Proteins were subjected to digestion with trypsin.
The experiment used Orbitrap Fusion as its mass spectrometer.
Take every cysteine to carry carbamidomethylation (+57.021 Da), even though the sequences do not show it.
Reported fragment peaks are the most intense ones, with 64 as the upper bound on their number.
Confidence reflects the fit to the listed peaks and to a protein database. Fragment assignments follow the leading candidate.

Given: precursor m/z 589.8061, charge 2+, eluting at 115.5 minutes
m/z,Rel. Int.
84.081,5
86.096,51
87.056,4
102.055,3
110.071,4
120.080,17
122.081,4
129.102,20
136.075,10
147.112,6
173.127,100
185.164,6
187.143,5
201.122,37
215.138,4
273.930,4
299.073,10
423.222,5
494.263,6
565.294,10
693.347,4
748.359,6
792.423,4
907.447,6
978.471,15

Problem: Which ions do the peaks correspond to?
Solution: Imm-K-NH3 = 84.08, Imm-L/I = 86.10, Imm-E = 102.06, Imm-F = 120.08, y1-H2O = 129.10, y1 = 147.11, a2 = 173.13, b2 = 201.12, y3 = 423.22, y4 = 494.26, y5 = 565.29, y6 = 693.35, y7 = 792.42, y8 = 907.45, y9 = 978.47

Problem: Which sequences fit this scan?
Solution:
1. SLADVQAAFEK, probability 0.99